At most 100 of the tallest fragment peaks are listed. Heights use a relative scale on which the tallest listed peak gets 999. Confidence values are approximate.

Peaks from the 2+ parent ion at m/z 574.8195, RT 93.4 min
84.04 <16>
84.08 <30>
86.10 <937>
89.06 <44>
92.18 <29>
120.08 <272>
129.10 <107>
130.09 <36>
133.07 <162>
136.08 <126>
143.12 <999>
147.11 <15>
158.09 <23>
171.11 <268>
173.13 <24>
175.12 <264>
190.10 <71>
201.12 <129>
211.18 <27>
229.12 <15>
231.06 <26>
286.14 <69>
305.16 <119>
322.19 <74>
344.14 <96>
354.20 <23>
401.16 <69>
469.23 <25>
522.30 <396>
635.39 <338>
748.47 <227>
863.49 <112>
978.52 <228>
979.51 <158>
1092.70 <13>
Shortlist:
1) GLDDLISLFR | confident
PTMs: none; Precursor mass error: +0.6 ppm; Bond coverage: 7 of 9; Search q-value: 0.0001
Ions assigned: immonium L/I = 86.10 | immonium F = 120.08 | a2 = 143.12 | y1-NH3 = 158.09 | b2 = 171.11 | IS-CO internal = 173.13 | y1 = 175.12 | IS internal = 201.12 | LD internal = 229.12 | DD internal = 231.06 | b3 = 286.14 | y2-NH3 = 305.16 | y2 = 322.19 | LDD internal = 344.14 | b4 = 401.16 | y4 = 522.30 | y5 = 635.39 | y6 = 748.47 | y7 = 863.49 | y8 = 978.52

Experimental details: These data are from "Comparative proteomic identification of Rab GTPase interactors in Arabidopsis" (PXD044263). Biological source: Arabidopsis thaliana. Proteins were digested with trypsin. Spectra were acquired on Q Exactive.